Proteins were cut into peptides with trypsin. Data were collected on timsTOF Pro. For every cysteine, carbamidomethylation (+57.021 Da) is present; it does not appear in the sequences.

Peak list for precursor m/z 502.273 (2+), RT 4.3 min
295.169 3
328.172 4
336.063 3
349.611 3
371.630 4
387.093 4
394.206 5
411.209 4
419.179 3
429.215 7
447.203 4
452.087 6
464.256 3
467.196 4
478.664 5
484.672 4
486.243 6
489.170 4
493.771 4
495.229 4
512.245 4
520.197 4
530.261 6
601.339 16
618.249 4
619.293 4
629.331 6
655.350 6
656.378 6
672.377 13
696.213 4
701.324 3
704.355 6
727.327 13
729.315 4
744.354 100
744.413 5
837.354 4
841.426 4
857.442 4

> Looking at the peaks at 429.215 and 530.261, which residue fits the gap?
The step is 101.046; threonine (T) has residue mass 101.048 and matches it.

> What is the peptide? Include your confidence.
#1 RGNTTVDIK, probability 99%

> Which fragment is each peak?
{"b7": 744.354, "a6": 601.339, "b7-NH3": 727.327, "b4": 429.215, "b5": 530.261, "b6": 629.331, "b8": 857.442, "b4-H2O": 411.209, "b5-H2O": 512.245, "b3": 328.172}

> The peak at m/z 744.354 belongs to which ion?
The peak at m/z 744.354 is the ion b7, which here means the first 7 residues (RGNTTVD), charge 1+.

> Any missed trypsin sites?
1, after R1.